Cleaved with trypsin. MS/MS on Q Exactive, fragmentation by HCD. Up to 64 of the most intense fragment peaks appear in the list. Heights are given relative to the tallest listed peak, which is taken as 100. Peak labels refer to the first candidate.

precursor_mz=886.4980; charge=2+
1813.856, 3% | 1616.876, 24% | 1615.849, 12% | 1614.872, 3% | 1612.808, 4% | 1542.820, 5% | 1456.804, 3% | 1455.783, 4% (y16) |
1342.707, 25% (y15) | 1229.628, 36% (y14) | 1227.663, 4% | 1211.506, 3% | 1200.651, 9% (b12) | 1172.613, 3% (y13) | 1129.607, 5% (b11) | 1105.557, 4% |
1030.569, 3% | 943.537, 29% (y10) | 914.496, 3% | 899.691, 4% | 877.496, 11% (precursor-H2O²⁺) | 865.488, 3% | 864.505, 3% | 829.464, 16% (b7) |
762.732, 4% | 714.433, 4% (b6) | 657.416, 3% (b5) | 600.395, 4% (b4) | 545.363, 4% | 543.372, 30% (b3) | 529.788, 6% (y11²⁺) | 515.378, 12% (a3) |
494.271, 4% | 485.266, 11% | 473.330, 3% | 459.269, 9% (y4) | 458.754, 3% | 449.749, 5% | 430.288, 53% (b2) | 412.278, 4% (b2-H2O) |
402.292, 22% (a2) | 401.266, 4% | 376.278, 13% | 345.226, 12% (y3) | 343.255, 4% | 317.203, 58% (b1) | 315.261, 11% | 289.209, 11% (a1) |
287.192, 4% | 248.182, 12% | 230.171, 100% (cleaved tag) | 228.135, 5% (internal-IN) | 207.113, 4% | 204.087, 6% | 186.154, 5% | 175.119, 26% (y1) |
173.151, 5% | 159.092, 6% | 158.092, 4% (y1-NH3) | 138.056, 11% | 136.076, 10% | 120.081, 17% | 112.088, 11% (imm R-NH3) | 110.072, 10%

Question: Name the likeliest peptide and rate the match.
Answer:
1) [TMT6plex]-SIIGGGDSAAAAINLGR | 99%

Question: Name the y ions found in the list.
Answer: y1, y3, y4, y10, y11, y13, y14, y15 and y16.